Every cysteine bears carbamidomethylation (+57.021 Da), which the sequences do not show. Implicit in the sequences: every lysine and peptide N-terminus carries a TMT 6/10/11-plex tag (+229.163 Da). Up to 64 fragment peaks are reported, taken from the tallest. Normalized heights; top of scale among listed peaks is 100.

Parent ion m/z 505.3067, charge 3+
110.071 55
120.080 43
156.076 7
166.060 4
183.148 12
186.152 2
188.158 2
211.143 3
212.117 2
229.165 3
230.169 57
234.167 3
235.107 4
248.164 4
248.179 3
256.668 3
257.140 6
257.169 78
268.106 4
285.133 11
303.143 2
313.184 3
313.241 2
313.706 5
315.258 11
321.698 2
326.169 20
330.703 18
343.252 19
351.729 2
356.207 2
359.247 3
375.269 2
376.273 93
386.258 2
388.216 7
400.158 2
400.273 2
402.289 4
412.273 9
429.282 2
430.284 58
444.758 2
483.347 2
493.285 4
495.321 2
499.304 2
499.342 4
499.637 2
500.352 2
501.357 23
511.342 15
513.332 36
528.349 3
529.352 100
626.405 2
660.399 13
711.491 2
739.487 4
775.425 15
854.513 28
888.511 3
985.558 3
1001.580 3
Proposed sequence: ISVPIDFHK
Match probability: 0.99
Close rivals: -
PTMs: only the fixed ones; Precursor error: -5.8 ppm; Matched intensity: 91%; Bonds covered: 8 of 8; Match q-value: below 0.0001; Protein's organism: Mus musculus; Precursor neutral mass: 1512.898 Da; Residues the ladder does not order: none
Peak annotations: imm(H) = 110.07, imm(F) = 120.08, int PI-CO = 183.15, int PI = 211.14, intact tag = 230.17, int FH-CO = 257.14, y2++ = 257.17, int FH = 285.13, a1 = 315.26, int PID = 326.17, y3++ = 330.70, b1 = 343.25, y1-NH3 = 359.25, y1 = 376.27, y4++ = 388.22, int DFH = 400.16, a2 = 402.29, b2-H2O = 412.27, b2 = 430.28, y5++ = 444.76, y6++ = 493.29, y2-H2O = 495.32, p-H2O+++ = 499.30, p-H2O+++ M+1 = 499.64, a3 = 501.36, b3-H2O = 511.34, y2 = 513.33, b3 = 529.35, b4 = 626.41, y3 = 660.40, a5 = 711.49, b5 = 739.49, y4 = 775.43, b6 = 854.51, y5 = 888.51, y6 = 985.56, b7 = 1001.58

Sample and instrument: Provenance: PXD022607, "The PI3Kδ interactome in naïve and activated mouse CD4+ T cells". The sample was sourced from Mus musculus. Protease: trypsin. The instrument in this experiment was Q Exactive Plus; ions were fragmented by HCD.